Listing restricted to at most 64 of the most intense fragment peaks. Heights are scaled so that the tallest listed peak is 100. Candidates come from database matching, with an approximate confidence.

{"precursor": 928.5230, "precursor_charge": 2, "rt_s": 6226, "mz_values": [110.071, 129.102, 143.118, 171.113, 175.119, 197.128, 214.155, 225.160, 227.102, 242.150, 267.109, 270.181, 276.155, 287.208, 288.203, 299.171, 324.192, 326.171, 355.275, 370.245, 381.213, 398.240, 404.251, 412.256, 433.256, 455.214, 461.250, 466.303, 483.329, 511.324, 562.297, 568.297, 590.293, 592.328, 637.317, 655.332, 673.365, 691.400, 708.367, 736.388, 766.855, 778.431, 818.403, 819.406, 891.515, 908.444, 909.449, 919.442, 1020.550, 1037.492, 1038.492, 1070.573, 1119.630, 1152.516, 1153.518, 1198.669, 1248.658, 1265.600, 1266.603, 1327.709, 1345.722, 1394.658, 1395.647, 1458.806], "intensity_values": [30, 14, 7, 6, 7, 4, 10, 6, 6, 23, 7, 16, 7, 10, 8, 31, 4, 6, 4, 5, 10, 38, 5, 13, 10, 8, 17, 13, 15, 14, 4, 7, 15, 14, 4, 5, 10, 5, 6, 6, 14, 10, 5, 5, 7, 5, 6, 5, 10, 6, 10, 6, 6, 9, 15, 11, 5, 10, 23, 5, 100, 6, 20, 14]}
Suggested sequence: VGIQLPEVELSVSTKKE
Match probability: 99%
Precursor mass error: +0.6 ppm
Cleavages seen: 12 of 16
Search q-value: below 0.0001
Species: Mus musculus
Precursor neutral mass: 1855.031 Da
Annotated peaks: y12 1345.722, b4 398.240, internal GIQ 299.171, b3 270.181, a5 483.329, y13 1458.806, a2 129.102, b5 511.324, y5 592.328, internal GIQL 412.256, y7 778.431, y12^2+ 673.365, y9 1020.550, b4-NH3 381.213, internal PEVE 455.214, internal PEVEL 568.297, y2 276.155, y8 891.515, y10 1119.630, internal PEV 326.171, y12-H2O 1327.709, a4 370.245, internal PEVELS 655.332, y11 1248.658, y3 404.251, y6 691.400

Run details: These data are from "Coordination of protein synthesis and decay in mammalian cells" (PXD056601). The biological source of the sample is Mus musculus. enzyme=trypsin. Mass spectrometer Orbitrap Exploris 480, fragmentation HCD.